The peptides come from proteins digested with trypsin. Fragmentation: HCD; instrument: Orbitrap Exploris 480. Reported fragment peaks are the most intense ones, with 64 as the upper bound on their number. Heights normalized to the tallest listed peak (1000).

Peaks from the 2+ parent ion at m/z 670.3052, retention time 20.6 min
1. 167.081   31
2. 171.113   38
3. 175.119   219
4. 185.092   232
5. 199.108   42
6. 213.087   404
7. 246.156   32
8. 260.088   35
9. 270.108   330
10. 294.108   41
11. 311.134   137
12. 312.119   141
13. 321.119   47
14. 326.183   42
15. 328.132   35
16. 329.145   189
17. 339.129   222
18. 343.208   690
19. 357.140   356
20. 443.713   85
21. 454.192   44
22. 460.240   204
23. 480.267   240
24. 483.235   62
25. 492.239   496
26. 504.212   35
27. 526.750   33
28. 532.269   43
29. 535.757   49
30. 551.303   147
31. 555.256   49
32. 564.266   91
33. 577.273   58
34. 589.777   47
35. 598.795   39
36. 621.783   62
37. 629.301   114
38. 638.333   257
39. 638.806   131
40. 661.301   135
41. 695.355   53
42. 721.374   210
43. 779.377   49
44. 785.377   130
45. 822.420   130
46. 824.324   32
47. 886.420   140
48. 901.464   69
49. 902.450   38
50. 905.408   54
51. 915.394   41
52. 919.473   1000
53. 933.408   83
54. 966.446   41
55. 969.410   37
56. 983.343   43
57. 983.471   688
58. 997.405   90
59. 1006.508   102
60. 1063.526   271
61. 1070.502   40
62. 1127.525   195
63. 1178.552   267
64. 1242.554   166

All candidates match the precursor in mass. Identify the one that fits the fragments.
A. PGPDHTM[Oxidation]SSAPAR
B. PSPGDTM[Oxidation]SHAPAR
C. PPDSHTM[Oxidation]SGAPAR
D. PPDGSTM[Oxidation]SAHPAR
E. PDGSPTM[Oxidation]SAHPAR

E, i.e. PDGSPTM[Oxidation]SAHPAR. b and y ion matches: 7 for A, 13 for B, 6 for C, 13 for D and 22 for E.

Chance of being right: 0.99
Assigned peaks: 171.11 is internal PT-CO | 175.12 is y1 | 185.09 is a2 | 199.11 is internal PT | 213.09 is b2 | 246.16 is y2 | 260.09 is internal DGS | 270.11 is b3 | 326.18 is y3-NH3 | 329.15 is a4 | 339.13 is b4-H2O | 343.21 is y3 | 357.14 is b4 | 443.71 is y8++ | 454.19 is b5 | 460.24 is y9-CH4SO++ | 480.27 is y4 | 483.24 is y9-H2O++ | 492.24 is y9++ | 504.21 is internal PTM[Oxidation]SA | 526.75 is y10-H2O++ | 532.27 is y11-CH4SO++ | 535.76 is y10++ | 551.30 is y5 | 555.26 is y11-H2O++ | 564.27 is y11++ | 589.78 is y12-CH4SO++ | 621.78 is y12++ | 638.33 is y6 | 661.30 is parent-H2O++ | 721.37 is y7-CH4SO | 785.38 is y7 | 822.42 is y8-CH4SO | 886.42 is y8 | 919.47 is y9-CH4SO | 933.41 is b10-CH4SO | 966.45 is y9-NH3 | 969.41 is a10 | 983.47 is y9 | 997.41 is b10 | 1006.51 is y10-CH4SO | 1063.53 is y11-CH4SO | 1070.50 is y10 | 1127.53 is y11 | 1178.55 is y12-CH4SO | 1242.55 is y12